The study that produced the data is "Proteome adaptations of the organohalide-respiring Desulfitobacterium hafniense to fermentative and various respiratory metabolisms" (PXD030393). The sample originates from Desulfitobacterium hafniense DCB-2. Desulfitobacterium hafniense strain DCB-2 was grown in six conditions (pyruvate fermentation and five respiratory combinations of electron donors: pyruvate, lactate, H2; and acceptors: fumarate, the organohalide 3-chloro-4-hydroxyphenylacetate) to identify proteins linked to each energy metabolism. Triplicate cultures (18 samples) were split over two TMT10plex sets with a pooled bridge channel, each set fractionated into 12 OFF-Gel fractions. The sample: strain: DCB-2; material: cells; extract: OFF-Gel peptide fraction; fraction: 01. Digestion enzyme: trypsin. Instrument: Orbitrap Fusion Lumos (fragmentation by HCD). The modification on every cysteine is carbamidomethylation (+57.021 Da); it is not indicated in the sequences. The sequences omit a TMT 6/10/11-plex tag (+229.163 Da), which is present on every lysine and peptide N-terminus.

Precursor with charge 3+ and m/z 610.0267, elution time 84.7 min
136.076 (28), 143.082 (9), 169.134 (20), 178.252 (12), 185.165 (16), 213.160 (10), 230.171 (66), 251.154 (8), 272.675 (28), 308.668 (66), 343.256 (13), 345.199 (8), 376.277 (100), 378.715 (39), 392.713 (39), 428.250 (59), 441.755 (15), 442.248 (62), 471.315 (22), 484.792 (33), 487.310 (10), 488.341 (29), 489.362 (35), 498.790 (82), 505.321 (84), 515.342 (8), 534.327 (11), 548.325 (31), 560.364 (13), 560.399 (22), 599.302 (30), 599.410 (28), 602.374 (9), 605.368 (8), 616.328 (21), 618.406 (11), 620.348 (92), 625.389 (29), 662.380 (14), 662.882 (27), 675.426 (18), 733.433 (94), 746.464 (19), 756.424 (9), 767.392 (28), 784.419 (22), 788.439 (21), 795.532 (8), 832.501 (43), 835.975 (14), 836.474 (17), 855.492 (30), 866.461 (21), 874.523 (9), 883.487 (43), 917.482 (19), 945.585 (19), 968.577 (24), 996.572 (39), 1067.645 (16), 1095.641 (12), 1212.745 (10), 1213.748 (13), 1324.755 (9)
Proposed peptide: DRDPAVLVLDEK 99%
PTMs: only the fixed ones
Molecular formula: C75[13C]8H140N18[15N]2O25
Monoisotopic mass: 1827.0508 Da
Backbone bonds with an ion: 10 of 11
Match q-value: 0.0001
Taxon: Desulfitobacterium hafniense
Fragment matches: internal VL-CO (185.165) | internal VL (213.160) | whole tag (230.171) | b(2)(2+) (251.154) | b(3)(2+) (308.668) | b(1) (345.199) | y(1) (376.277) | b(5)(2+) (392.713) | b(6)(2+) (442.248) | y(2)-H2O (487.310) | b(7)(2+) (498.790) | y(2) (505.321) | b(8)(2+) (548.325) | b(3)-NH3 (599.302) | b(3) (616.328) | y(3) (620.348) | b(10)(2+) (662.380) | y(4) (733.433) | a(5) (756.424) | b(5)-NH3 (767.392) | b(5) (784.419) | y(5) (832.501) | a(6) (855.492) | b(6)-NH3 (866.461) | b(6) (883.487) | y(6) (945.585) | a(7) (968.577) | b(7) (996.572) | a(8) (1067.645) | b(8) (1095.641) | y(9) (1212.745) | y(9) isotope (1213.748)